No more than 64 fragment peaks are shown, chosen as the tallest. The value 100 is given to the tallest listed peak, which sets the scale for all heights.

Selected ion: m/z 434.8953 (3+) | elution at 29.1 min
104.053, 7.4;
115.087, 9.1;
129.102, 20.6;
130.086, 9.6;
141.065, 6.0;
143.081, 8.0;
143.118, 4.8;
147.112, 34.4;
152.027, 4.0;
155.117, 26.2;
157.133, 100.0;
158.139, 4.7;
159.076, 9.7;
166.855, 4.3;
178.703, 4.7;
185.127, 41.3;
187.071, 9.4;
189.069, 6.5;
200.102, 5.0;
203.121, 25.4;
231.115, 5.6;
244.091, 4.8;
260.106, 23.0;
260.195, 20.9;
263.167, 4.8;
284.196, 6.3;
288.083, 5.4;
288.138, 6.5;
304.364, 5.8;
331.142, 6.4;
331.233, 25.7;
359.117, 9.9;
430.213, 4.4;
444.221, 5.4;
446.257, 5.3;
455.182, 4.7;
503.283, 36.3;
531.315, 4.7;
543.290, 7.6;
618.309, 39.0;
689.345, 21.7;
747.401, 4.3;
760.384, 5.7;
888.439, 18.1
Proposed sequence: AIVMGAAADGN[Deamidated]ALK
Confidence: confident, 99%
Modifications: deamidation on N11; Chemical formula: C55H95N15O19S; Theoretical neutral mass: 1301.6649 Da; Error: -0.7 ppm; Backbone bonds with an ion: 11 of 13; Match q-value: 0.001; Observed mass: 1301.664 Da; Order not shown by the fragments: A1-I2, G5-A6
Fragment ions: [(104.053, "immonium M"), (115.087, "internal-AA-CO"), (129.102, "y1-H2O"), (130.086, "y1-NH3"), (143.081, "internal-AA"), (147.112, "y1"), (157.133, "a2"), (158.139, "a2 M+1"), (159.076, "internal-AD-CO"), (185.127, "b2"), (187.071, "internal-AD"), (189.069, "internal-MG"), (200.102, "internal-GAA"), (203.121, "internal-VM-CO"), (231.115, "internal-VM"), (244.091, "internal-ADG"), (260.106, "internal-MGA"), (260.195, "y2"), (284.196, "b3"), (288.083, "internal-DGN[Deamidated]"), (288.138, "internal-VMG"), (331.142, "internal-MGAA"), (331.233, "y3"), (359.117, "internal-ADGN[Deamidated]"), (446.257, "y4"), (503.283, "y5"), (543.290, "b6"), (618.309, "y6"), (689.345, "y7"), (760.384, "y8"), (888.439, "y10")]

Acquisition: The sample was obtained from Prorocentrum donghaiense. Sample conditions: material: cells (field phytoplankton); setting: coastal sea, dinoflagellate bloom area; extract: tryptic peptides, high-pH reversed-phase fraction. The protease used was trypsin. The instrument in this experiment was Q Exactive HF; ions were fragmented by HCD.